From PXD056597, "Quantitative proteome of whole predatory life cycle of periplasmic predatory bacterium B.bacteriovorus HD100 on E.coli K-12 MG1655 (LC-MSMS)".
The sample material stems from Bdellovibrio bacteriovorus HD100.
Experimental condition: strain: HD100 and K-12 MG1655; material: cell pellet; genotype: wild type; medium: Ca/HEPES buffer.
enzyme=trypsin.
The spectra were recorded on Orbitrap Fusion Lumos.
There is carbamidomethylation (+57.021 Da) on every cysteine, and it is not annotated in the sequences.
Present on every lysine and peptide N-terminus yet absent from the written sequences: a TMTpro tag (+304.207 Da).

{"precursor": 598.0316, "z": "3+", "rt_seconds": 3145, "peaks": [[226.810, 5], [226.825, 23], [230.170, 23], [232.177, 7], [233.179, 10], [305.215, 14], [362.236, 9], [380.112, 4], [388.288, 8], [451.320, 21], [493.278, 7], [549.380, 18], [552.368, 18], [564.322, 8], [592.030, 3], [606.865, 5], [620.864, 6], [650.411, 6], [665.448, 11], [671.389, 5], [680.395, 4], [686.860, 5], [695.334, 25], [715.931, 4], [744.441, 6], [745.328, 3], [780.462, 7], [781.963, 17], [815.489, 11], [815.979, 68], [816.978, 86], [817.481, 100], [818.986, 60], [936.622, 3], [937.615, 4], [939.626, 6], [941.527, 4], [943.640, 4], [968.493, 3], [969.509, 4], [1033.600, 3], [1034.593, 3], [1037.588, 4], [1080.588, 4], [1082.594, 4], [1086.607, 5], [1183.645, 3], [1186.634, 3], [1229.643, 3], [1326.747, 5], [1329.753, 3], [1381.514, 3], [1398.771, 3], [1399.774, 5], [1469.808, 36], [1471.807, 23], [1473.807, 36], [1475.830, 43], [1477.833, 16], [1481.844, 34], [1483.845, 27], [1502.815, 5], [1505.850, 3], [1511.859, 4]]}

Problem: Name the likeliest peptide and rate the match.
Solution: {"GMSDKLTK": "99%"}

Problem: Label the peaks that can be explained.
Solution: intact tag = 305.215 | b1+ = 362.236 | y1+ = 451.320 | b2+ = 493.278 | y4++ = 549.380 | y2+ = 552.368 | b5++ = 564.322 | precursor-H2O+++ = 592.030 | b6++ = 620.864 | y6++ = 650.411 | y3+ = 665.448 | b7++ = 671.389 | b4+ = 695.334 | y7++ = 715.931